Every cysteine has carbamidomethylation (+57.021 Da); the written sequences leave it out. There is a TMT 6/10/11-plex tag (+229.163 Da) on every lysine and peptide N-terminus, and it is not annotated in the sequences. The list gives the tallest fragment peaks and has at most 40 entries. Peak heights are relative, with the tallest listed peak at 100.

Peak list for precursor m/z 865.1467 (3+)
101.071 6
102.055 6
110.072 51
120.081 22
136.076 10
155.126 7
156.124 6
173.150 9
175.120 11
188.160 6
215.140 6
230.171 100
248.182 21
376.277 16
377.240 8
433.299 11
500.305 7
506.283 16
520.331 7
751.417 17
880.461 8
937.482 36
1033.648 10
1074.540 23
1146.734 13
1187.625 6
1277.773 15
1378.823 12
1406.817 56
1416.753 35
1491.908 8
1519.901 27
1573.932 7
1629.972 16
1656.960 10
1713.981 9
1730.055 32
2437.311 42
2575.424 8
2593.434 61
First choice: FELGKLMELHGEGSSSGK
Posterior probability: 99%
Other contenders: nothing close
PTMs: only the fixed ones
Error: -0.3 ppm
Intensity explained: 71%
Bonds covered: 13 of 17
From protein: Small ribosomal subunit protein eS1 (RPS3A, P61247)
Protein positions: 223-240
Protein's organism: Homo sapiens
Neutral mass: 2592.418 Da
Marked peaks:
376.277	y1
433.299	y2
520.331	y3
751.417	y6
880.461	y7
937.482	y8
1074.540	y9
1187.625	y10
377.240	b1
506.283	b2
1033.648	b5
1146.734	b6
1277.773	b7
1406.817	b8
1519.901	b9
1656.960	b10
1713.981	b11
1378.823	a8
1491.908	a9
2593.434	parent
102.055	E immonium
110.072	H immonium
120.081	F immonium
230.171	tag ion

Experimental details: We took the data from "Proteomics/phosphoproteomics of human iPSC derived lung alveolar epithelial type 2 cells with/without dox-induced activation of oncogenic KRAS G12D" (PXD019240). Organism: Homo sapiens. Sample conditions: strain: iPSC line with NKX2-1 GFP and SFTPC tdTomato reporters; material: iPSC-derived alveolar epithelial type 2 cells; genotype: doxycycline-inducible KRAS G12D in AAVS1; extract: whole proteome; tmt mix: doxycycline vs vehicle. Digestion: trypsin. These spectra were measured on Q Exactive HF-X. Note that fragments of known charge are reported as if singly charged.